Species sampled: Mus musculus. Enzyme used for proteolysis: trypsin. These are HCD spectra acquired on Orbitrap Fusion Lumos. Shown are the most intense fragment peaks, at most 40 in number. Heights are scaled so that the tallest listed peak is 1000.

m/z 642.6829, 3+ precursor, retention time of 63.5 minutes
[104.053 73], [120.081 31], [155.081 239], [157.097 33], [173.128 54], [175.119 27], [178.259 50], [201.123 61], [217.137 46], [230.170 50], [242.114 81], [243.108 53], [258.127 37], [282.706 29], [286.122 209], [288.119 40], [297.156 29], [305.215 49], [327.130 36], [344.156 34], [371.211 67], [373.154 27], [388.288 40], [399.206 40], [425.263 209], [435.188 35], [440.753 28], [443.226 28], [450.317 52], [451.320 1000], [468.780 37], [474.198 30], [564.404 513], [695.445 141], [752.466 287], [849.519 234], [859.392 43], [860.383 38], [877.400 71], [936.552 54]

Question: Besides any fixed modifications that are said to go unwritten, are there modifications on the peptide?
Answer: Yes, this peptide has a TMTpro tag on K16.

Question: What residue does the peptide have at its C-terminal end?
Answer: K (lysine).

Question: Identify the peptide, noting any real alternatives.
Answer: {"VTNGAFTGEISPGMIK[+304.2071]": "very strong, 99%"}

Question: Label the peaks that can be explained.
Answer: y1+ 451.320, y2+ 564.404, y2++ 282.706, y3+ 695.445, y4+ 752.466, y5+ 849.519, y5++ 425.263, y6+ 936.552, y6++ 468.780, b2+ 201.123, b5+ 443.226, b9+ 877.400, b3-H2O+ 297.156, b9-H2O+ 859.392, b9-NH3+ 860.383, a2+ 173.128, internal PG 155.081, internal SPG 242.114, internal NGA 243.108, internal PGM 286.122, internal TGE 288.119, internal TNGA 344.156, internal SPGM 373.154, internal PGMI 399.206, internal FTGE 435.188, imm(M) 104.053, imm(F) 120.081, tag ion 305.215

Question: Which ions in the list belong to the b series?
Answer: b2, b5 and b9.

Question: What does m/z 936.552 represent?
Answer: The m/z 936.552 peak is y6+, meaning the last 6 residues (SPGMIK), charge 1+.

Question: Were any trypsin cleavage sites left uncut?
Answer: It has none.